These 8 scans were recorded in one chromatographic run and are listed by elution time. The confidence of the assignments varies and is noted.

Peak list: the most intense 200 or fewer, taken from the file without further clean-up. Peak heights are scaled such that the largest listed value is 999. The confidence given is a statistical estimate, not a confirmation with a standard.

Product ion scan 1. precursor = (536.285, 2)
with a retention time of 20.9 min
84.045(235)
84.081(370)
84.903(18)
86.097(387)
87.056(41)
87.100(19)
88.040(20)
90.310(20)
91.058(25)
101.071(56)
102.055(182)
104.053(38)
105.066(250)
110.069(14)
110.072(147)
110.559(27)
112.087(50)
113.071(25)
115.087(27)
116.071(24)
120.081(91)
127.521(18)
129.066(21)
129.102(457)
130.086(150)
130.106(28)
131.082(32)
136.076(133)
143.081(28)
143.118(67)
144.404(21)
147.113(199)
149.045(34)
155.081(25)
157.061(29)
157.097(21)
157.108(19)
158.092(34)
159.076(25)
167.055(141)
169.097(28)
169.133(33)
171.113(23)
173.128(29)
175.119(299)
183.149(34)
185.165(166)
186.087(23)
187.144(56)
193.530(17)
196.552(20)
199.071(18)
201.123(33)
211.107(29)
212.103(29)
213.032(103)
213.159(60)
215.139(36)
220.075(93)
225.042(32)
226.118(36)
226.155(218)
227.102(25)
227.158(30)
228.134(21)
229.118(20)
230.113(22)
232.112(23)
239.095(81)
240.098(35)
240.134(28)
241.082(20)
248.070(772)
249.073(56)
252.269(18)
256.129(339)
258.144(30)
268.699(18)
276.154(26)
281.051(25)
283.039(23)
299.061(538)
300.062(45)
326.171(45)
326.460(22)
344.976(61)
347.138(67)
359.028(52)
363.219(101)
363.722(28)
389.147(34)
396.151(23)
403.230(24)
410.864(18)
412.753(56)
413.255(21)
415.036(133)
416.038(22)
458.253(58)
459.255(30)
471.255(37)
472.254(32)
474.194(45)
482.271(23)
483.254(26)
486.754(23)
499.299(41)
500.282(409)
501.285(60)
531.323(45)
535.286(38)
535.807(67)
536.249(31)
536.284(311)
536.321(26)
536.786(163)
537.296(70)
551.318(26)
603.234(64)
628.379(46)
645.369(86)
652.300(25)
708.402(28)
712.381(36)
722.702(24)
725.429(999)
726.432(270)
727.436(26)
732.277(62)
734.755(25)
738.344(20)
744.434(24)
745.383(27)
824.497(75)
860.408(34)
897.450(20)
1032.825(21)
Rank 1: SC[Carbamidomethyl]VPKPIDR
Match confidence: 0.99
Modifications: carbamidomethylation on C2 | Molecular formula: C45H78N14O14S | Backbone bonds with an ion: 6 of 8 | Protein: C-1-tetrahydrofolate synthase, cytoplasmic (MTHFD1, A0A671XDP8) | Protein positions: 324-332 | Residues whose order the peaks leave open: S1-C2, I7-D8
Annotated peaks: 84.081 K-NH3 immonium | 86.097 L/I immonium | 87.100 L/I immonium 13C | 88.040 D immonium | 112.087 R-NH3 immonium | 157.108 y1-H2O | 158.092 y1-NH3 | 175.119 y1 | 220.075 a2 | 248.070 b2 | 249.073 b2 13C | 326.171 b6-H2O²⁺ | 347.138 b3 | 363.219 y6²⁺ | 363.722 y6²⁺ 13C | 403.230 y3 | 412.753 y7²⁺ | 413.255 y7²⁺ 13C | 482.271 y4-H2O | 483.254 y4-NH3 | 500.282 y4 | 501.285 y4 13C | 536.284 p²⁺ | 536.786 p²⁺ 13C | 551.318 internal PKPID | 628.379 y5 | 708.402 y6-NH3 | 725.429 y6 | 726.432 y6 13C | 727.436 y6 13C2 | 824.497 y7 | 897.450 b8

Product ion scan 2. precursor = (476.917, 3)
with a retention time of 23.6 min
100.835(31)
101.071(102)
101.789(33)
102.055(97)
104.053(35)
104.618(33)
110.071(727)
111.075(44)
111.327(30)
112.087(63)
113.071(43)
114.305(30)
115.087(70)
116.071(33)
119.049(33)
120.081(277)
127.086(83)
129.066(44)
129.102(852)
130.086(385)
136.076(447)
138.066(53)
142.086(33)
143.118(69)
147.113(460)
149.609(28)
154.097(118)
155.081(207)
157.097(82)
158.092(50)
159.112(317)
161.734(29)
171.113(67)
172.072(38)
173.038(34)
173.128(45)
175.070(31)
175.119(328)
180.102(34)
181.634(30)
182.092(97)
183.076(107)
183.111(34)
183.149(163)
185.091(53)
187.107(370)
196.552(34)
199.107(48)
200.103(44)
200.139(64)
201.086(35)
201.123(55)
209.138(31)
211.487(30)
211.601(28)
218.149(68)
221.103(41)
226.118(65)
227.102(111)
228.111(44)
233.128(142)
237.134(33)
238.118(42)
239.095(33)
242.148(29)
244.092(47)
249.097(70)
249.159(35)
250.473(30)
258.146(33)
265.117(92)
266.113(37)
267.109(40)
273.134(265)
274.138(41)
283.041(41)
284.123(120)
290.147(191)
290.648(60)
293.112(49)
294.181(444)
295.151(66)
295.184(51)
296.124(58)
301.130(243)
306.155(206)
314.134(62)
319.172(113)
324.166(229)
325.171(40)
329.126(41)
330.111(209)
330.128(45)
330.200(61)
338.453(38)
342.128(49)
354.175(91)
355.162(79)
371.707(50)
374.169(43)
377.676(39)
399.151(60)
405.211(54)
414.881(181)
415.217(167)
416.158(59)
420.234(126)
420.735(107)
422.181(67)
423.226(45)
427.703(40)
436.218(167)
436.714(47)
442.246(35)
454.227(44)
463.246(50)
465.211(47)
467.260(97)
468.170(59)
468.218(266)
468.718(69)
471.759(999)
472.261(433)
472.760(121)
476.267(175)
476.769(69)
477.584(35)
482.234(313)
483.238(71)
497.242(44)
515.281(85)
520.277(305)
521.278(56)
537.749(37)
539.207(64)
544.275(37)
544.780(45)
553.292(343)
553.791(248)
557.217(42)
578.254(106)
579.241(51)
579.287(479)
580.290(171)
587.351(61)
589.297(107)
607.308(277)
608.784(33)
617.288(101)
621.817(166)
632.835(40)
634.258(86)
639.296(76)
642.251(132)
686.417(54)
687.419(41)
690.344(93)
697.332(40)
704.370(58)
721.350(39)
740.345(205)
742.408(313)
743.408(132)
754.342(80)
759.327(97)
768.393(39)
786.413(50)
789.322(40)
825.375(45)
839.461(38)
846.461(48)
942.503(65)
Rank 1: SVHYPGEAVGTRR
Match confidence: 0.99
Modifications: none | Molecular formula: C61H97N21O19 | Backbone bonds with an ion: 6 of 12 | Protein: glutamine--fructose-6-phosphate transaminase (isomerizing) (GFPT1, A0A671UJ77) | Protein positions: 191-203 | Residues whose order the peaks leave open: S1-V2, G6-E7, A8-R12
Annotated peaks: 102.055 E immonium | 110.071 H immonium | 111.075 H immonium 13C | 112.087 R-NH3 immonium | 136.076 Y immonium | 158.092 y1-NH3 | 159.112 a2 | 175.119 y1 | 187.107 b2 | 258.146 internal VGT | 266.113 internal PGE-H2O | 284.123 internal PGE | 306.155 b3-H2O | 324.166 b3 | 325.171 b3 13C | 330.200 y6²⁺ | 355.162 internal PGEA | 414.881 y11³⁺ | 415.217 y11³⁺ 13C | 423.226 y8²⁺ | 454.227 internal PGEAV | 463.246 y9-NH3²⁺ | 471.759 y9²⁺ | 472.261 y9²⁺ 13C | 472.760 y9²⁺ 13C2 | 544.780 y10-NH3²⁺ | 553.292 y10²⁺ | 553.791 y10²⁺ 13C | 621.817 y11²⁺ | 942.503 y9

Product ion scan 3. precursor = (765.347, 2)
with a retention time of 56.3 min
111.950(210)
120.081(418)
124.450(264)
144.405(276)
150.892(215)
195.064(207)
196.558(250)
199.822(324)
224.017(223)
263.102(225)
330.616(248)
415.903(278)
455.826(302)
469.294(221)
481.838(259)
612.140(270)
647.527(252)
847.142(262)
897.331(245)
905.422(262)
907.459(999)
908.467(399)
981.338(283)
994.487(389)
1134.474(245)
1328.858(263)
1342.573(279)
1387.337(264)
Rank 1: FDGSESPSNSVTFR
Match confidence: 0.60
Other possibilities: none of these (0.40)
Annotated peaks: 120.081 F immonium | 263.102 b2 | 907.459 y8 | 908.467 y8 13C | 994.487 y9

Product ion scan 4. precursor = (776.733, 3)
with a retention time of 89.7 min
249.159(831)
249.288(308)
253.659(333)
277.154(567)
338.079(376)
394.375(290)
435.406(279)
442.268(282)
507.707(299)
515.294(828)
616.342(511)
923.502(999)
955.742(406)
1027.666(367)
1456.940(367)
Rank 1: LYETLEAETGQAVGLHTPGSVR
Match confidence: 0.60
Other possibilities: none of these (0.40)
Annotated peaks: 249.159 a2 | 277.154 b2 | 515.294 y5 | 616.342 y6 | 923.502 y9

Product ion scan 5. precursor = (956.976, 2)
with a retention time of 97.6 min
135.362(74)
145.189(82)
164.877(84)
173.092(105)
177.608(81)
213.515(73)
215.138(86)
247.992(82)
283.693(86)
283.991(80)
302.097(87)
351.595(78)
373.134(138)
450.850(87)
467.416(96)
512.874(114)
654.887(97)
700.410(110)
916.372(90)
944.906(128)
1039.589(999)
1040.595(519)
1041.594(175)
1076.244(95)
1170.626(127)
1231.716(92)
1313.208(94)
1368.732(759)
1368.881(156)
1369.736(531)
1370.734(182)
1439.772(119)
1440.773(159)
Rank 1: TADADAPTMPLEGAVQAVR
Match confidence: 0.90
Modifications: none | Molecular formula: C80H133N23O29S | Backbone bonds with an ion: 6 of 18 | Protein: MICOS complex subunit MIC60 (IMMT, A0A671VUM2) | Protein positions: 585-603 | Residues whose order the peaks leave open: T1-A2, D3-D5, P7-T8, P10-E12, G13-R19
Annotated peaks: 173.092 b2 | 302.097 internal DAD | 373.134 internal ADAD | 700.410 y7 | 1039.589 y10 | 1040.595 y10 13C | 1041.594 y10 13C2 | 1170.626 y11 | 1368.732 y13 | 1369.736 y13 13C | 1370.734 y13 13C2 | 1439.772 y14 | 1440.773 y14 13C

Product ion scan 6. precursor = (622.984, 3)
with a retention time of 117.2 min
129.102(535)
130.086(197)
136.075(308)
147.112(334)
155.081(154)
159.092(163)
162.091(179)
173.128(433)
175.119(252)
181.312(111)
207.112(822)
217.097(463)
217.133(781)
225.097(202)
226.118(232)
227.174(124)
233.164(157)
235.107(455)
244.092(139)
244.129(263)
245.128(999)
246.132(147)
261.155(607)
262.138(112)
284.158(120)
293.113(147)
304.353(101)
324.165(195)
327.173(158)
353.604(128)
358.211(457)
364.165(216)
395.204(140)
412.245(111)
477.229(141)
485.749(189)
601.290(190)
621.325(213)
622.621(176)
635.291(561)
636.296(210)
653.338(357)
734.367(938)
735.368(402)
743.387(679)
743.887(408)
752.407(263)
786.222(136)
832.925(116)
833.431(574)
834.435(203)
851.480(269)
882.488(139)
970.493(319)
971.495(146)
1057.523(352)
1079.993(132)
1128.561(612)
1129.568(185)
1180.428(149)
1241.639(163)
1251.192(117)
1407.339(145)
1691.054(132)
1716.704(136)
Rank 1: FSFPFLASHVVSASENK
Match confidence: 0.99
Modifications: none | Molecular formula: C87H127N21O25 | Backbone bonds with an ion: 11 of 16 | Protein: Flavin-containing monooxygenase (LOC115592073, A0A671V0K1) | Protein positions: 366-382 | Residues whose order the peaks leave open: F1-S2, P4-F5, V11-A13, S14-E15
Annotated peaks: 129.102 y1-H2O | 130.086 y1-NH3 | 147.112 y1 | 207.112 a2 | 217.097 b2-H2O | 217.133 internal FP-CO | 225.097 internal SH | 235.107 b2 | 244.092 internal EN | 244.129 y2-NH3 | 245.128 internal FP | 246.132 internal FP 13C | 261.155 y2 | 324.165 internal SHV | 358.211 internal PFL | 364.165 b3-H2O | 395.204 internal ASHV | 477.229 y4 | 485.749 y9²⁺ | 621.325 y12²⁺ | 653.338 internal PFLASH | 734.367 y7 | 735.368 y7 13C | 743.387 y14²⁺ | 743.887 y14²⁺ 13C | 833.431 y8 | 834.435 y8 13C | 970.493 y9 | 971.495 y9 13C | 1057.523 y10 | 1128.561 y11 | 1129.568 y11 13C | 1241.639 y12

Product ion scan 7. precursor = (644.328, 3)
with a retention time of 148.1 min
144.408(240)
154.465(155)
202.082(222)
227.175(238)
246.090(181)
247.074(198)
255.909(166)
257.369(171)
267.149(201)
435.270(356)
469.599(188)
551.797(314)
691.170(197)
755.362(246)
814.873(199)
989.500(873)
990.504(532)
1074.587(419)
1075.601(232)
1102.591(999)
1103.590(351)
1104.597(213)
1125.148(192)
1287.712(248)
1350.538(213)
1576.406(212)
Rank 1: LLAHPSPDTGLLAFFSNM
Match confidence: 0.60
Other possibilities: none of these (0.40)
Annotated peaks: 202.082 internal SN | 227.175 b2 | 246.090 y2-H2O | 247.074 y2-NH3 | 435.270 b4 | 551.797 b11²⁺ | 989.500 b10 | 990.504 b10 13C | 1074.587 a11 | 1102.591 b11 | 1103.590 b11 13C | 1104.597 b11 13C2

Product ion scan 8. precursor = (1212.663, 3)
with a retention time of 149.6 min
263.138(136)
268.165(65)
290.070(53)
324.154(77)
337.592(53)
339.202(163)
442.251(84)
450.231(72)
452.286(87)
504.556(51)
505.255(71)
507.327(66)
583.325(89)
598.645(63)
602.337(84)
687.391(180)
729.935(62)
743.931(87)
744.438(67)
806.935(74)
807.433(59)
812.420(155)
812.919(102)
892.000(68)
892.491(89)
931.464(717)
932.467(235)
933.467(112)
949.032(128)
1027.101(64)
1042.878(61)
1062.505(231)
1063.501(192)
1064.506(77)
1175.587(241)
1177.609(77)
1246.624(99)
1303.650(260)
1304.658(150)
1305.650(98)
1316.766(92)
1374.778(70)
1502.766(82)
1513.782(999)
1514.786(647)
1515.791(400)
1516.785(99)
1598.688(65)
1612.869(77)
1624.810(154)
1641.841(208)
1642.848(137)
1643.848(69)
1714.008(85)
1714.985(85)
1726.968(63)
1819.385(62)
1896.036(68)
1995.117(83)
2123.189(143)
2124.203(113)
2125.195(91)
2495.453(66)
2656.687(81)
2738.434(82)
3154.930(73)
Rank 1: YVFPPELDRPTLAIIGLVQPLGAIMPISEMQAR
Match confidence: 0.90
Modifications: none | Molecular formula: C167H271N41O45S2 | Backbone bonds with an ion: 10 of 32 | Protein: Flavin-containing monooxygenase (LOC115592073, A0A671V0K1) | Protein positions: 388-420 | Residues whose order the peaks leave open: Y1-V2, F3-I14, I15-V18, P20-L21, P26-E29, M30-R33
Annotated peaks: 263.138 b2 | 268.165 internal PLG | 324.154 internal PPE | 339.202 internal QPL | 452.286 internal PLGAI | 505.255 y4 | 583.325 internal PLGAIM | 806.935 b14²⁺ | 807.433 b14²⁺ 13C | 812.420 y15-H2O²⁺ | 812.919 y15-H2O²⁺ 13C | 931.464 y8 | 932.467 y8 13C | 933.467 y8 13C2 | 1062.505 y9 | 1063.501 y9 13C | 1064.506 y9 13C2 | 1175.587 y10 | 1246.624 y11 | 1303.650 y12 | 1304.658 y12 13C | 1513.782 y14 | 1514.786 y14 13C | 1515.791 y14 13C2 | 1516.785 y14 13C3 | 1612.869 b14 | 1624.810 y15-NH3 | 1641.841 y15 | 1642.848 y15 13C | 1643.848 y15 13C2 | 1995.117 b18 | 2123.189 b19 | 2124.203 b19 13C | 2125.195 b19 13C2

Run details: Sampled organism(s): Sparus aurata. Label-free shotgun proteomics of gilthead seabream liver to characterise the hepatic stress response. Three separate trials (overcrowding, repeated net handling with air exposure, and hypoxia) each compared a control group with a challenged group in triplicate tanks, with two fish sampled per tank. Recorded for this sample: material: liver; trial: overcrowding; time: 54 days. The peptides result from digestion with trypsin. The instrument used was Q Exactive.